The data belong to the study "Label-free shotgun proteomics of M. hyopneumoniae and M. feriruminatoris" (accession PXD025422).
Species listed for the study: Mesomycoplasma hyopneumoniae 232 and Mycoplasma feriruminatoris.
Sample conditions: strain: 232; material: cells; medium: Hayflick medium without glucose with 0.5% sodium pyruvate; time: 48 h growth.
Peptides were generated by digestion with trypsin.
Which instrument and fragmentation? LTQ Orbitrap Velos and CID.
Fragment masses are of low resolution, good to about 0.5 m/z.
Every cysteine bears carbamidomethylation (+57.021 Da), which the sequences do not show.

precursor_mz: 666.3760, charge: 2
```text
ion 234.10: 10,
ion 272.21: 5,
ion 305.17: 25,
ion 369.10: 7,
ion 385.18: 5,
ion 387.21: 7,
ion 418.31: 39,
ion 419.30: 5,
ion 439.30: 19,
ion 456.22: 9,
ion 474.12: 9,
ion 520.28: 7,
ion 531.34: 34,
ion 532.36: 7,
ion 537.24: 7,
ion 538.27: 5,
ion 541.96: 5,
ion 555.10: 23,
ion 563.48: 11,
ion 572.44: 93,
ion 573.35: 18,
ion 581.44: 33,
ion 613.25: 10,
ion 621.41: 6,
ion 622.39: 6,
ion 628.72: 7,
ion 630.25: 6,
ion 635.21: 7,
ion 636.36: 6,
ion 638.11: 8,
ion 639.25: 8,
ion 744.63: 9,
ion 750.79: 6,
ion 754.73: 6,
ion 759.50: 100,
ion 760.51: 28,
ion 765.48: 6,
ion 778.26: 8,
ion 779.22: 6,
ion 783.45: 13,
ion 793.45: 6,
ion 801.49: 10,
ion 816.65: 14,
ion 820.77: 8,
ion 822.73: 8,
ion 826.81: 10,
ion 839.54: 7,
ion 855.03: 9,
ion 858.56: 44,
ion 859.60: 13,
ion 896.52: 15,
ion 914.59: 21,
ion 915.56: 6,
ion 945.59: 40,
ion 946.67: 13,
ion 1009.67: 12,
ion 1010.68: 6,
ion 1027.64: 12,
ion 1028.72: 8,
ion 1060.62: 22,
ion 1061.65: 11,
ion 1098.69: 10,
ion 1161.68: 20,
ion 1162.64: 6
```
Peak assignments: y2 +SK 234.10, y3 +A 305.17, y4 +I 418.31, y5 +I 531.34, y7 +DI 759.50, y8 +V 858.56, y9 +S 945.59, y10 +N(deam) 1060.62, y11 +T 1161.68, y11 2+ 581.44, y12 2+ +L 638.11, b3 +GLT 272.21, b4 +N(deam) 387.21, b5 +S 474.12, b8 +VDI 801.49, b9 +I 914.59, b10 +I 1027.64, b11 +A 1098.69, y11-H2O 2+ 572.44, b4-H2O 369.10, b5-H2O 456.22, b8-H2O 783.45, b9-H2O 896.52, b10-H2O 1009.67, y4 iso1 419.30, y5 iso1 532.36, y7 iso1 760.51, y8 iso1 859.60, b9 iso1 915.56, y9 iso1 946.67, b10 iso1 1028.72, y10 iso1 1061.65, y11 iso1 1162.64
Sequences that fit: {"GLTN(deam)SVDIIIASK": "almost certain"}
Modifications: deamidation on N4; Formula: C58H102N14O21; Theoretical neutral mass: 1330.7344 Da; Share of listed intensity explained: 72%; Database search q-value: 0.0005; Measured neutral mass: 1330.737 Da